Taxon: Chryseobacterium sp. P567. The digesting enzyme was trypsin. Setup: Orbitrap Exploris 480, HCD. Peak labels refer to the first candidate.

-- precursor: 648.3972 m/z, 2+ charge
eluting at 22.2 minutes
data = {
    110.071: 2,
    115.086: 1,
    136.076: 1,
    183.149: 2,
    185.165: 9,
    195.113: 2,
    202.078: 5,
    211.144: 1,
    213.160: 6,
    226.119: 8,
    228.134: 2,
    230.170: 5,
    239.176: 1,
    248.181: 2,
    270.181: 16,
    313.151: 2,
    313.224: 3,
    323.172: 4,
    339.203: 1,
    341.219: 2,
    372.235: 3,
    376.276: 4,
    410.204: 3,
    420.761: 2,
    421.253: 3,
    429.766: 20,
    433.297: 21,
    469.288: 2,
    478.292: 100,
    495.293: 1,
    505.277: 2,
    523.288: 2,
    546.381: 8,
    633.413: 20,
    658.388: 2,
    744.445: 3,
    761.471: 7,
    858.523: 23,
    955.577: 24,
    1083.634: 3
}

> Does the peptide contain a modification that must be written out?
Yes, it has a TMT 6/10/11-plex tag on K11.

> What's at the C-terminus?
K, that is, lysine.

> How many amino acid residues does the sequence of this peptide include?
Residue count: 11.

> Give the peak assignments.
[(376.28, "y1 +K[TMT6plex]"), (433.30, "y2 +G"), (546.38, "y3 +I"), (633.41, "y4 +S"), (761.47, "y5 +Q"), (858.52, "y6 +P"), (429.77, "y6(2+)"), (955.58, "y7 +P"), (478.29, "y7(2+)"), (1083.63, "y9 +GA"), (213.16, "b2 +LV"), (270.18, "b3 +G"), (341.22, "b4 +A"), (744.45, "y5-NH3"), (372.24, "y5-H2O(2+)"), (420.76, "y6-H2O(2+)"), (421.25, "y6-NH3(2+)"), (469.29, "y7-H2O(2+)"), (185.17, "a2"), (313.22, "a4"), (195.11, "internal PP"), (226.12, "internal PQ"), (228.13, "internal VGA"), (313.15, "internal PQS"), (323.17, "internal PPQ"), (410.20, "internal PPQS"), (523.29, "internal PPQSI"), (230.17, "whole tag")]

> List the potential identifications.
1. LVGAPPQSIGK[TMT6plex] | 99%

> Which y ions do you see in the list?
y1, y2, y3, y4, y5, y6, y7 and y9.